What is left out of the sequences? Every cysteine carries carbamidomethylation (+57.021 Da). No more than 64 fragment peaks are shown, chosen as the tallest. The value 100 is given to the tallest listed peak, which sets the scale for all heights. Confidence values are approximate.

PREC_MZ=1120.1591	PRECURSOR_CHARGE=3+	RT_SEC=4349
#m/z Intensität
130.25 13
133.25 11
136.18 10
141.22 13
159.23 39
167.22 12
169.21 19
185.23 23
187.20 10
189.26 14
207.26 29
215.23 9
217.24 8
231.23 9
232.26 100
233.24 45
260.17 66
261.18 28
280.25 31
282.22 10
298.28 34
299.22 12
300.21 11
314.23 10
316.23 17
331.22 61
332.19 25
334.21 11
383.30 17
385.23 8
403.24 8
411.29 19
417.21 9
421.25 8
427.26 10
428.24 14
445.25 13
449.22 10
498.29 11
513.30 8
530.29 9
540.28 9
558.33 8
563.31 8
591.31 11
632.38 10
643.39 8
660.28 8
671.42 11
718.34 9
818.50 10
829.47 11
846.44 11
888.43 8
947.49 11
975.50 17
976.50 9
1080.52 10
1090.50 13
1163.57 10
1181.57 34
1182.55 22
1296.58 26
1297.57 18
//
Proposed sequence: CVAPYPSLLSSEDNADDEVDTRPASFWETS, probable, 90%
PTMs: only the fixed ones | Chemical formula: C144H212N36O55S | Calculated mass: 3357.4619 Da | Precursor mass error: -1.9 ppm | Share of listed intensity explained: 42% | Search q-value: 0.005 | Protein: Hepatocyte growth factor receptor (MET, P08581) | Protein positions: 1361-1390 | Neutral mass: 3357.455 Da
Assigned peaks:
mz,ion
136.18,immonium Y
159.23,immonium W
207.26,y2
232.26,a2
260.17,b2
331.22,b3
428.24,b4
563.31,a5
591.31,b5
888.43,b8
1080.52,y9
1163.57,y10-18
1181.57,y10
1182.55,y10 M+1
1296.58,y11
1297.57,y11 M+1

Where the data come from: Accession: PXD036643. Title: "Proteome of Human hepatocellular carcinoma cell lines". The analysed material came from Homo sapiens. The sample: run type: fraction series; strain: HCCLM3; material: cultured cells; health: hepatocellular carcinoma; medium: DMEM with 10% fetal bovine serum; extract: whole-cell lysate tryptic peptides, high-pH reversed-phase fractionated; fraction: 3. Cleavage enzyme: trypsin. The fragmentation method was HCD, and the measurements were made on Q Exactive HF. Fragment m/z values are accurate only to about 0.5.